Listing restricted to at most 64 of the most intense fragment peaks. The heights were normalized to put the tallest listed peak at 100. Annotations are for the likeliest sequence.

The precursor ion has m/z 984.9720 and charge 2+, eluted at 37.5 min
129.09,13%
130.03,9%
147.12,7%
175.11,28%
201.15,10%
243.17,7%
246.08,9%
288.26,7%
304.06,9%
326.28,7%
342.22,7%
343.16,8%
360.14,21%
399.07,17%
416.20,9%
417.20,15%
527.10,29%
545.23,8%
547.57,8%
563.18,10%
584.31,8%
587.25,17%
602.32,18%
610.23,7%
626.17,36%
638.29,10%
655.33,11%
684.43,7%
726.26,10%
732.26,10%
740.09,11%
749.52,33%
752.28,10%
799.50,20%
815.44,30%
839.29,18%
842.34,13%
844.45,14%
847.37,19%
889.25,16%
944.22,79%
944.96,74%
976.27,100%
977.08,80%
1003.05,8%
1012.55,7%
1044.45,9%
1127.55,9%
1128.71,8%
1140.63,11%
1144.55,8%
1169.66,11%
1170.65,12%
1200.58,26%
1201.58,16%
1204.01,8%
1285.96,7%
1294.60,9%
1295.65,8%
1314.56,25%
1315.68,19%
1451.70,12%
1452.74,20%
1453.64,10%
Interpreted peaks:
y1: 175.11
y2: 304.06
y3: 417.20
y4: 545.23
y5: 602.32
y7: 844.45
y10: 1200.58
y11: 1314.56
y12: 1451.70
y12^2+: 726.26
y14^2+: 847.37
b5: 655.33
b8: 1012.55
b11^2+: 684.43
y5-18: 584.31
b5-17: 638.29
b6-17: 752.28
b9^2+ or y9-18^2+: 563.18
prec-18^2+: 976.27
y10 M+1: 1201.58
y11 M+1: 1315.68
Sequence: QM(+15.99)NQHNGWLLEGQIER (0.99)
PTMs: oxidation on M2; Formula: C83H129N27O27S; Monoisotopic mass: 1967.9272 Da; Bonds covered: 11 of 15; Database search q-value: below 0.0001

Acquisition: The protease here was trypsin. The mass spectrometer used was Orbitrap Fusion, with HCD as the fragmentation method. MS2 resolution: low (0.5 m/z tolerance).